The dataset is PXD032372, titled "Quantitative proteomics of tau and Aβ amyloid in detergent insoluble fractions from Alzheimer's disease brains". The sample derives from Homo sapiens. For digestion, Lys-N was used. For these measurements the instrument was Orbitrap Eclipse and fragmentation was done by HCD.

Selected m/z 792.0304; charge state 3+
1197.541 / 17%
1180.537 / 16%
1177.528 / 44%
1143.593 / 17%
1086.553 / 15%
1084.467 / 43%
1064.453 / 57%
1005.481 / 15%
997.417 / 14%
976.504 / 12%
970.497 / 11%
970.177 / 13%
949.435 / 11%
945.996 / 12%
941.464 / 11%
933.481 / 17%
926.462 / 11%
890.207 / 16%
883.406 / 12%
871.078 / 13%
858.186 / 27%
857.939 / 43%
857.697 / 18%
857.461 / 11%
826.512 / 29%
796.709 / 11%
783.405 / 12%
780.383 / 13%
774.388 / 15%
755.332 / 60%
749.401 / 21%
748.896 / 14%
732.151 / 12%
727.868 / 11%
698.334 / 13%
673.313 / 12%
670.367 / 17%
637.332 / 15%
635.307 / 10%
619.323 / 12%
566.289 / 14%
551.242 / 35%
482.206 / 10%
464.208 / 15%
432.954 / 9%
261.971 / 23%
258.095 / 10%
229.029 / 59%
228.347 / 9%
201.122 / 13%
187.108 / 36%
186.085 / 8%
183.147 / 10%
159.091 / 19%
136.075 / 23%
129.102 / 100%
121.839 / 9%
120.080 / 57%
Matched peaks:
464.21	y(4)
551.24	y(5) +S
755.33	y(7) +GF
883.41	y(8) +Q
997.42	y(9) +N
1084.47	y(10) +S
1197.54	y(11) +L
673.31	b(6)
949.44	b(8) +FE
1064.45	b(9) +D
1177.53	b(10) +L
1180.54	y(11)-NH3
120.08	F immonium
Likeliest peptide: KVSENDFEDLLSNQGFSSRSD (0.99)
Modified residues: none
Chemical formula: C99H152N28O40
Calculated monoisotopic mass: 2373.0721 Da
Error: -1.1 ppm
Share of listed intensity explained: 32%
Cleavages seen: 10 of 20
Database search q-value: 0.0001
Source protein: Cyclin-G-associated kinase (GAK, O14976)
Location: 1174-1194
Taxon: Homo sapiens
Measured neutral mass: 2373.069 Da
Residues the ladder does not order: K1-D6, F7-E8, G15-F16, S18-D21